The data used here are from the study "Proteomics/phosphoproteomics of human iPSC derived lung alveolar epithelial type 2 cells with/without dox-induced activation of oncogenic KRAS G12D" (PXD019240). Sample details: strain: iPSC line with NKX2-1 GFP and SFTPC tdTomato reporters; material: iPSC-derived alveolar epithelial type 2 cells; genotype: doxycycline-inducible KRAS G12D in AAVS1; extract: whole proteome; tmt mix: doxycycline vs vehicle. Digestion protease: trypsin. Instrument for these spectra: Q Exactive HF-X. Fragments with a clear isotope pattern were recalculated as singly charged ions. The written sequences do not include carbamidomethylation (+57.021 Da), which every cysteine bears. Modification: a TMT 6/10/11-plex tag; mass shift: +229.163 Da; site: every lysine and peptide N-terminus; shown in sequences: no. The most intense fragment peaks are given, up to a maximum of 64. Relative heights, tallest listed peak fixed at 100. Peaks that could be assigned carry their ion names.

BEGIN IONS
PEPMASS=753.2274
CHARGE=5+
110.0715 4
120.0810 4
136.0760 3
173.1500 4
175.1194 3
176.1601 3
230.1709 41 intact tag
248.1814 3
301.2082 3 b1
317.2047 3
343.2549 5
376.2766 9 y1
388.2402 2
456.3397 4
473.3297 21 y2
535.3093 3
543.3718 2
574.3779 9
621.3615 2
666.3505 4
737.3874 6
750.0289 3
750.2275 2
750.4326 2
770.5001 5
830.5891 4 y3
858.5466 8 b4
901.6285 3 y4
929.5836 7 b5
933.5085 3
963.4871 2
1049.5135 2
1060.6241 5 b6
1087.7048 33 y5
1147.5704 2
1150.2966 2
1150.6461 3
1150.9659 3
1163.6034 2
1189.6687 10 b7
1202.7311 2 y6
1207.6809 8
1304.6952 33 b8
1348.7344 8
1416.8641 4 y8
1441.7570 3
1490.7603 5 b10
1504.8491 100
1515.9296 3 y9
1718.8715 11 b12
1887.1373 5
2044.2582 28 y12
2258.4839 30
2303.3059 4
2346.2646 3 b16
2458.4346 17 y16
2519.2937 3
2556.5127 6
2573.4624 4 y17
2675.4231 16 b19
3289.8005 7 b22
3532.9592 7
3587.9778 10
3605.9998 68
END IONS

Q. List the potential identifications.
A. AAKEAMEDGEIDGNKVTLDWAKPK
Estimated probability: 99%

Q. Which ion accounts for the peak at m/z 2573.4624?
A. Ion: y17. m/z: 2573.4624. Corresponds to the last 17 residues (DGEIDGNKVTLDWAKPK), charge 1+.

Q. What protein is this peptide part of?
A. Nucleolin (NCL, P19338), residues 625 to 648.